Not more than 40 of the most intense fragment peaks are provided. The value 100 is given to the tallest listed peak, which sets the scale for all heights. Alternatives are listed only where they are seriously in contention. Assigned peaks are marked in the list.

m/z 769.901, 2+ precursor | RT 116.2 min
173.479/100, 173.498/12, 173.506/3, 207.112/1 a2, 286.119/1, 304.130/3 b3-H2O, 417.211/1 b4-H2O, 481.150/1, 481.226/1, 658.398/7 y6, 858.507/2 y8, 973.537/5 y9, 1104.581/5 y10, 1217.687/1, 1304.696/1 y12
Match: FSSLMDSIPMVLAK (90%)
Formula: C69H115N15O20S2
Calculated monoisotopic mass: 1537.7884 Da
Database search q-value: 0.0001
Measured neutral mass: 1537.787 Da
Residues the ladder does not order: F1-S2, S3-L4, S7-I8, P9-K14

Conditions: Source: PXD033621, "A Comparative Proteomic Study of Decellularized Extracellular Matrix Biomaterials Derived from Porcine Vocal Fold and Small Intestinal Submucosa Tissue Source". This sample is of Sus scrofa origin. The sample: material: vocal fold; treatment: decellularized. The proteins underwent trypsin digestion. The measurements were made on Orbitrap Fusion.